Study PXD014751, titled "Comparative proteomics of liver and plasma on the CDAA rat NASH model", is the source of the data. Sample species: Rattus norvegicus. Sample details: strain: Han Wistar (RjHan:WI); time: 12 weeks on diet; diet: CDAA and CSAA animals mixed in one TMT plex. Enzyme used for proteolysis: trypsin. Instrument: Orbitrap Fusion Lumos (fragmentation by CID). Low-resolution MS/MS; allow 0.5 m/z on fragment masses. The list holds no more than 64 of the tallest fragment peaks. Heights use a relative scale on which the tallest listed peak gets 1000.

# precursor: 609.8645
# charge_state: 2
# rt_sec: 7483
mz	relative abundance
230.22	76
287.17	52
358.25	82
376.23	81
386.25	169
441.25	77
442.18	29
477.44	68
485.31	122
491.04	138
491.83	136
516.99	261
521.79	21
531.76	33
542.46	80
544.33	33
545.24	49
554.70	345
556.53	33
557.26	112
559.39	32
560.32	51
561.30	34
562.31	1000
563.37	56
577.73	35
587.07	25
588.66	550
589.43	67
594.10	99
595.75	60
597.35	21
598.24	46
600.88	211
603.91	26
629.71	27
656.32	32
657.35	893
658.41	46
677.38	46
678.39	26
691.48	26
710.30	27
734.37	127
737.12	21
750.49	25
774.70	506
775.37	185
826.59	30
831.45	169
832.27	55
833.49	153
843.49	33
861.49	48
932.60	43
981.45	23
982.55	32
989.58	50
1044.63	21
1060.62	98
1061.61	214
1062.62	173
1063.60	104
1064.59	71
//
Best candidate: [+229.1629]-GVVGDWK[+229.1629]
Est. probability: 0.99
PTMs: a TMT 6/10/11-plex tag on the N-terminus and a TMT 6/10/11-plex tag on K7; Theoretical neutral mass: 1217.7174 Da; Cleavages seen: 6 of 6; Protein match: Sulfotransferase 1B1 (Sult1b1, P52847); Residues whose order the peaks leave open: none
Ions assigned: b1 at 287.17; a2 or y1-18 at 358.25; y1 at 376.23; b2 at 386.25; b3 at 485.31; b4 at 542.46; y2-18 at 544.33; y2-17 at 545.24; y2 at 562.31; y2 M+1 at 563.37; prec-18^2 at 600.88; b5 at 657.35; b5 M+1 at 658.41; y3 at 677.38; y3 M+1 at 678.39; y4 at 734.37; y5 at 833.49; b6 at 843.49; y6 at 932.60